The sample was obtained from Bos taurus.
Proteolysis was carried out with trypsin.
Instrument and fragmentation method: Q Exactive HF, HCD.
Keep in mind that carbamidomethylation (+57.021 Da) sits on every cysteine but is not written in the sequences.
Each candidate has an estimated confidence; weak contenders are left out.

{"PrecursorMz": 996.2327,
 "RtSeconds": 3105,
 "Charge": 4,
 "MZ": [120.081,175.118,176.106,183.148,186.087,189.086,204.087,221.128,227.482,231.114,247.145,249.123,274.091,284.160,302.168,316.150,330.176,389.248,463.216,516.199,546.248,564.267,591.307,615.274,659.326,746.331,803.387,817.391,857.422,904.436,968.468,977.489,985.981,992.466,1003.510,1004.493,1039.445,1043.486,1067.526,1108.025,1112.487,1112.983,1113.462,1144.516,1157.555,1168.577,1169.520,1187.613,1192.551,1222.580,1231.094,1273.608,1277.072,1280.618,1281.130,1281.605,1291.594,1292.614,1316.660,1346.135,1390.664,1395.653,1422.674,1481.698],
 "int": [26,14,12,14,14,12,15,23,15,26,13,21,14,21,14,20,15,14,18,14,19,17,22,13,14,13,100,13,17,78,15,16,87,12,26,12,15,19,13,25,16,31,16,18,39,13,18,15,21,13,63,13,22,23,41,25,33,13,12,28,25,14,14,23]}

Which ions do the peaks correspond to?
immonium F = 120.081 | int. GQ = 186.087 | a2 = 221.128 | b2-H2O = 231.114 | int. VF = 247.145 | b2 = 249.123 | int. TIS-H2O = 284.160 | int. TIS = 302.168 | int. TVD = 316.150 | b3-H2O = 330.176 | y3 = 389.248 | b4 = 463.216 | b5-H2O = 546.248 | b5 = 564.267 | y5 = 591.307 | y7 = 803.387 | y8 = 904.436 | y18-NH3^2+ = 977.489 | y18^2+ = 985.981 | y9 = 1003.510 | y19^2+ = 1043.486 | y20^2+ = 1108.025 | y21^2+ = 1157.555 | y11 = 1187.613 | b12 = 1192.551 | y22-NH3^2+ = 1222.580 | y22^2+ = 1231.094 | b13-H2O = 1273.608 | y23^2+ = 1280.618 | y23^2+ iso1 = 1281.130 | b13 = 1291.594 | y12 = 1316.660 | y24^2+ = 1346.135 | y25^2+ = 1395.653 | b14 = 1422.674 | y27^2+ = 1481.698

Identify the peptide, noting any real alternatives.
  FTVDTISAGQGDVMVFVEDPEGNKEEALVTPDSDKNK - 0.99

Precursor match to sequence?
+4.5 ppm, based on a calculated m/z of 996.2282.

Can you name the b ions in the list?
b2, b4, b5, b12, b13 and b14.

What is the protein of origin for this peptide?
Filamin B (FLNB, E1BKX7), residues 277 to 313.